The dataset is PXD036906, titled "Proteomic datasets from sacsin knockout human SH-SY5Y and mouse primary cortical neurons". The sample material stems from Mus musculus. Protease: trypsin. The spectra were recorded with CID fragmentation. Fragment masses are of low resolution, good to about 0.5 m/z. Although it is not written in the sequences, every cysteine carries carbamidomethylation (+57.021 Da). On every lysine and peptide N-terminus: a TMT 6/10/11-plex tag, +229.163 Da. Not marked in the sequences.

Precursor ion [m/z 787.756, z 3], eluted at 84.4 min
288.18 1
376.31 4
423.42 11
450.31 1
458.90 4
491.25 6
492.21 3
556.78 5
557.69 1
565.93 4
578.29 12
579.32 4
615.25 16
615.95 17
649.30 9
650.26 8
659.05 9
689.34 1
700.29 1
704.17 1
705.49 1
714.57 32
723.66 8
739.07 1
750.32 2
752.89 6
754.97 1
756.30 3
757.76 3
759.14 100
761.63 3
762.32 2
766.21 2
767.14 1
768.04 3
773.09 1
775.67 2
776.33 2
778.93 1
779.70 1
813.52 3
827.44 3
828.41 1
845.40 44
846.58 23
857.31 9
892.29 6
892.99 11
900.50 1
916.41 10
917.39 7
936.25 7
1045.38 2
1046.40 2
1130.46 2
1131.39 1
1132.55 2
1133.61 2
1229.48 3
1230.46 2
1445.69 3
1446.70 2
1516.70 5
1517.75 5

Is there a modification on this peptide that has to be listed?
No, none to report.

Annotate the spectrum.
376.31 is y1+, 423.42 is y6++, 458.90 is y7++, 491.25 is y2+, 492.21 is y2+ M+1, 556.78 is b9-H2O++, 565.93 is b9++, 578.29 is y3+, 579.32 is y3+ M+1, 615.25 is b10++, 649.30 is y4+, 659.05 is b11++, 700.29 is b5+, 714.57 is b12-H2O++, 723.66 is b12++, 759.14 is b13++, 813.52 is b6+, 827.44 is y6-H2O+, 828.41 is y6-H2O+ M+1, 845.40 is y6+, 846.58 is y6+ M+1, 857.31 is b15++, 892.29 is b16++, 916.41 is y7+, 917.39 is y7+ M+1, 1132.55 is y9+, 1229.48 is b10+, 1230.46 is b10+ M+1, 1445.69 is b12+, 1446.70 is b12+ M+1, 1516.70 is b13+, 1517.75 is b13+ M+1

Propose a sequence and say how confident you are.
VADGQISTEVSEAPVASDK
ID confidence: very strong

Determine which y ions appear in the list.
y1, y2, y3, y4, y6, y7 and y9.